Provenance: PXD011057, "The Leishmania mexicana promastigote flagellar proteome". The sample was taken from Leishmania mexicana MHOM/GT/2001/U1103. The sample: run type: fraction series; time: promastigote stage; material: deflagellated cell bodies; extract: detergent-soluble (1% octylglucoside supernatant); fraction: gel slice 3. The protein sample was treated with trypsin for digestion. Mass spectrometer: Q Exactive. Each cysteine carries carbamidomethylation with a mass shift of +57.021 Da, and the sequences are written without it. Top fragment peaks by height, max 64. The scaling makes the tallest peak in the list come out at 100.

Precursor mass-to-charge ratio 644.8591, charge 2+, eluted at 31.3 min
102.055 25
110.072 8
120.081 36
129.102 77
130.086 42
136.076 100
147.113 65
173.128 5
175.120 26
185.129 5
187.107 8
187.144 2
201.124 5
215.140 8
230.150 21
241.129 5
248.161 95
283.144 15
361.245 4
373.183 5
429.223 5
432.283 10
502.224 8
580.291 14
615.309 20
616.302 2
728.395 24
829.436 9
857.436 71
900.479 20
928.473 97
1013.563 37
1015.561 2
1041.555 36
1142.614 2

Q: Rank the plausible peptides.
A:
1) TRDELLEAITK [confident]

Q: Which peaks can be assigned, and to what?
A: 147.113 y1, 248.161 y2, 361.245 y3, 432.283 y4, 373.183 b3, 502.224 b4, 615.309 b5, 728.395 b6, 857.436 b7, 429.223 b7^2+, 928.473 b8, 1041.555 b9, 1142.614 b10, 129.102 y1-H2O, 130.086 y1-NH3, 230.150 y2-H2O, 241.129 b2-NH3, 829.436 a7, 900.479 a8, 1013.563 a9, 185.129 internal-AI, 187.144 internal-IT-CO, 215.140 internal-IT, 102.055 Imm-E

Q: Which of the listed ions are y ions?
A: y1, y2, y3 and y4.

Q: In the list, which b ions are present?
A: b3, b4, b5, b6, b7, b8, b9 and b10.